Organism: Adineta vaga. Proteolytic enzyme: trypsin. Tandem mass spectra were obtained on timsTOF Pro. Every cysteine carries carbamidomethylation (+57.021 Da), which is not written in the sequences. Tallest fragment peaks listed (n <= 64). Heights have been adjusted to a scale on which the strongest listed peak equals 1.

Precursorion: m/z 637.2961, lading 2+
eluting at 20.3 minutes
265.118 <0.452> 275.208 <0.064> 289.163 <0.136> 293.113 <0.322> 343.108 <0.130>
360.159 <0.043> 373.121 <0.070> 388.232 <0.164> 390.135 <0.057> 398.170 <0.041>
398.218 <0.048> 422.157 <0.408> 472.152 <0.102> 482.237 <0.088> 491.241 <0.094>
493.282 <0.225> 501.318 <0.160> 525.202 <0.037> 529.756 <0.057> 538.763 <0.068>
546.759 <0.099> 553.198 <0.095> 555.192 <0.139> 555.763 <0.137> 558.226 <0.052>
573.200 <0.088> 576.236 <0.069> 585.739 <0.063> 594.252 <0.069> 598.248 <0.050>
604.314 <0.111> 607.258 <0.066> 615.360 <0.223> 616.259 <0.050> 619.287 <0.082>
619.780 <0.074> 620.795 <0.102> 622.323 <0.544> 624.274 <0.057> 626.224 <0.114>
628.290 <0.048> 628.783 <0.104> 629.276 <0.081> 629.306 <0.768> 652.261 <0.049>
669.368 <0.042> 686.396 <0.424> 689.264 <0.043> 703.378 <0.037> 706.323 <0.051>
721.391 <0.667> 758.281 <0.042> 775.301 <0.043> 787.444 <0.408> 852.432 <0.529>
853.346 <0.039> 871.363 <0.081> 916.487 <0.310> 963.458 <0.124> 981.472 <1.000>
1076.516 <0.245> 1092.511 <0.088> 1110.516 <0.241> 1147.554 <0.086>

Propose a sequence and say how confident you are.
YEEMVESMKK
Chance of being right: 0.99

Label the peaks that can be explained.
a2 at 265.118; y2 at 275.208; b2 at 293.113; int(EMV) at 360.159; int(EEM) at 390.135; b3 at 422.157; y8-H2O^2+ at 482.237; y8^2+ at 491.241; y4 at 493.282; a4 at 525.202; y9-H2O^2+ at 546.759; b4 at 553.198; y9^2+ at 555.763; y5-H2O at 604.314; y5 at 622.323; a5 at 624.274; p-H2O^2+ at 628.290; p-NH3^2+ at 628.783; b5 at 652.261; y6-H2O at 703.378; y6 at 721.391; y7 at 852.432; y8-H2O at 963.458; y8 at 981.472; y9-H2O at 1092.511; y9 at 1110.516

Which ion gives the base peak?
Identity of m/z 981.472: y8 - the last 8 residues (EMVESMKK), charge 1+.

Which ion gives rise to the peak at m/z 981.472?
m/z 981.472 represents y8, namely the last 8 residues (EMVESMKK), charge 1+.

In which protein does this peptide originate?
14-3-3 protein epsilon (EDS130_LOCUS43779, A0A815UI72, Adineta ricciae), residues 284 to 293 (shared; other genes: 3).